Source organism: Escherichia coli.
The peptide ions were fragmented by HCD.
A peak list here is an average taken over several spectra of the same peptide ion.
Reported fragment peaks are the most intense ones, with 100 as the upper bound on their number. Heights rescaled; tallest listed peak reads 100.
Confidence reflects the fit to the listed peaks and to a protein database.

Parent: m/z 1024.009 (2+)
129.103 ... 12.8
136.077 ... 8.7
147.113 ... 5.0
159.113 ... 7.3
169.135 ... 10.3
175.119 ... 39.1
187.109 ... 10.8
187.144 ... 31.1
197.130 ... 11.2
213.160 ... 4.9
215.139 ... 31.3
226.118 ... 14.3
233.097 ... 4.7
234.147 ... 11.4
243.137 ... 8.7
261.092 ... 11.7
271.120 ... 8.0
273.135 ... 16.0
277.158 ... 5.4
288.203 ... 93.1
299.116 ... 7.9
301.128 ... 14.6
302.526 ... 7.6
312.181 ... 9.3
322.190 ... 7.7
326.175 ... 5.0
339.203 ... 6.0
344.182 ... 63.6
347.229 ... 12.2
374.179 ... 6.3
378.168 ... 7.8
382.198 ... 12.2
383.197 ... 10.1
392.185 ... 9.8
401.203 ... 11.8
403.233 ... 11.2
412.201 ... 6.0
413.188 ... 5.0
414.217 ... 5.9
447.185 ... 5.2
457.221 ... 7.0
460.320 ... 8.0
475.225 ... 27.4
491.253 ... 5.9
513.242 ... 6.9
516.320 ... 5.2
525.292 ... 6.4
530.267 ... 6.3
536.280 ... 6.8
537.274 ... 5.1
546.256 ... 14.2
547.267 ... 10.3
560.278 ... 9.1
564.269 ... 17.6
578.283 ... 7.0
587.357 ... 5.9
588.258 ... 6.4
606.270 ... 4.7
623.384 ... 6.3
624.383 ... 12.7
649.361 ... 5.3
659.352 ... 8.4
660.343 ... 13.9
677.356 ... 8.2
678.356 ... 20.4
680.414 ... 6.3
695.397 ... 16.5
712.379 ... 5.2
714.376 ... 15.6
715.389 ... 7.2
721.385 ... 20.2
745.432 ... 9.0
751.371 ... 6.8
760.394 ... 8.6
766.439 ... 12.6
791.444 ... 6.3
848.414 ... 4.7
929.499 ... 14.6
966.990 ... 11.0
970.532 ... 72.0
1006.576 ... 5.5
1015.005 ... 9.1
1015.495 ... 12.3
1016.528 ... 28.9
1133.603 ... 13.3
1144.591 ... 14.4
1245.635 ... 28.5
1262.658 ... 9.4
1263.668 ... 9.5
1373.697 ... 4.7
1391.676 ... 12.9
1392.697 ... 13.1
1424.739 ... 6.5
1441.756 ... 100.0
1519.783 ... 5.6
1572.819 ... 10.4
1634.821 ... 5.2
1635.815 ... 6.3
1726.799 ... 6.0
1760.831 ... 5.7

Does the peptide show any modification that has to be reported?
None.

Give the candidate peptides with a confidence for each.
TLEMMPVTQSYAGLNVHR - 0.99

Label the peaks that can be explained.
175.119 is y(1), 312.181 is y(2), 525.292 is y(4), 695.397 is y(6), 766.439 is y(7), 929.499 is y(8), 1016.528 is y(9), 1144.591 is y(10), 1245.635 is y(11), 1441.756 is y(13), 721.385 is y(13)++, 1572.819 is y(14), 215.139 is b(2), 344.182 is b(3), 475.225 is b(4), 606.270 is b(5), 1424.739 is y(13)-NH3, 712.379 is y(13)-H2O++, 197.130 is b(2)-H2O, 326.175 is b(3)-H2O, 457.221 is b(4)-H2O, 588.258 is b(5)-H2O, 187.144 is a(2), 1015.005 is prec-H2O++, 1015.495 is prec-NH3++, 233.097 is int. EM-CO, 243.137 is int. LE, 261.092 is int. EM, 374.179 is int. LEM, 136.077 is Imm-Y